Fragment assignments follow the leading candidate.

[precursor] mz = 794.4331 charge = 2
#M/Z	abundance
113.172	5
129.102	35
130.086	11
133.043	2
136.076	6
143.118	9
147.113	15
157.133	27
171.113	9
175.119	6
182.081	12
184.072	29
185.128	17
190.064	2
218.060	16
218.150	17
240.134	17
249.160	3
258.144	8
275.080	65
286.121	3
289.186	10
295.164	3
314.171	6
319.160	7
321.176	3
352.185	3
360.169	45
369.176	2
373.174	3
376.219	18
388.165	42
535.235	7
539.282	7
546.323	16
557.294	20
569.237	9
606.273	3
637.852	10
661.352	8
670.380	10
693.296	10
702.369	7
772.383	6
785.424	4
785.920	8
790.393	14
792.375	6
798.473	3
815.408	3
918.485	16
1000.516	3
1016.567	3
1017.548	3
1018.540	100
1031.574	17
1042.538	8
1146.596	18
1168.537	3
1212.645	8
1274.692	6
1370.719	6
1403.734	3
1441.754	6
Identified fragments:
- 129.102: y1-H2O
- 130.086: y1-NH3
- 147.113: y1
- 157.133: a2
- 185.128: b2
- 218.150: y2
- 240.134: internal GIS-H2O
- 258.144: internal GIS
- 289.186: y3
- 314.171: b3
- 373.174: internal EKN[Deamidated]
- 376.219: y4
- 539.282: b5-H2O
- 546.323: y6
- 557.294: b5
- 637.852: y12++
- 661.352: y7
- 670.380: b6
- 702.369: y13++
- 772.383: y8-H2O
- 785.424: precursor-H2O++
- 785.920: precursor-NH3++
- 790.393: y8
- 798.473: b7
- 918.485: y9
- 1031.574: y10
- 1042.538: b9
- 1146.596: y11
- 1212.645: b11
- 1274.692: y12
- 1370.719: b13
- 1403.734: y13
- 1441.754: b14
Interpretation: AIEKN[Deamidated]LKEDGISAAK (near certain)
Theoretical neutral mass: 1586.8516 Da; Precursor mass error: +0.1 ppm; Matched intensity: 47%; Backbone bonds with an ion: 12 of 14; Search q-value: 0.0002; Source protein: Guanine nucleotide-binding protein G(o) subunit alpha (Gnao1, P18872); Order taken from the database: A1-I2, G10-I11

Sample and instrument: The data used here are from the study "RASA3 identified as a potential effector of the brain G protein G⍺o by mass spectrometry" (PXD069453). Sampled organism(s): Mus musculus. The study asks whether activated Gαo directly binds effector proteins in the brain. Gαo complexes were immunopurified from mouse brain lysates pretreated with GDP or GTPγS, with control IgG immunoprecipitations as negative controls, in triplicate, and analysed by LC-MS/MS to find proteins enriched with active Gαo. Sample conditions: material: whole brain lysate immunoprecipitate; treatment: anti-Gαo IP, GDP; dose: 100 µM nucleotide; extract: gel plug in-gel tryptic digest. Digestion protease: trypsin. Fragmentation: HCD; instrument: Q Exactive Plus.